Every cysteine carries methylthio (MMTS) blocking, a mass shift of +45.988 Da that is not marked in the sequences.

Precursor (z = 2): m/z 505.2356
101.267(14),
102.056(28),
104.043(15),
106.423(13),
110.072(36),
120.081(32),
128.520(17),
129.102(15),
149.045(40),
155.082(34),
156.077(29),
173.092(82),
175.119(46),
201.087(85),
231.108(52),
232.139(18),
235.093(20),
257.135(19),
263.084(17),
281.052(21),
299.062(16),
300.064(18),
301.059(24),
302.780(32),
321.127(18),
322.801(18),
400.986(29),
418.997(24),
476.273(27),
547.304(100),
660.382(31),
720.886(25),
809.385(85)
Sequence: AECLAMLGR
Reliability: 0.99
Modifications: only the fixed ones
Formula: C40H72N12O12S3
Precursor mass error: +1.2 ppm
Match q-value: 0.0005
Measured neutral mass: 1008.457 Da
Fragment assignments: y1 +R 175.119, y2 +G 232.139, y4 +ML 476.273, y5 +A 547.304, y6 +L 660.382, y7 +C 809.385, b2 +AE 201.087, a2 173.092, E immonium 102.056

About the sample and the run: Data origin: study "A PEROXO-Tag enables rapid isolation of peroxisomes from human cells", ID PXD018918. Sample source (organism): Homo sapiens. The sample: strain: HEK293T; material: peroxisome immunoprecipitate; extract: anti-HA immunoprecipitation (PEROXO-IP); pool: Control-PEROXO and HA-PEROXO cells combined, high pH fractionated. Digestion enzyme: trypsin. Fragmentation was carried out by HCD, with Q Exactive HF-X as the instrument.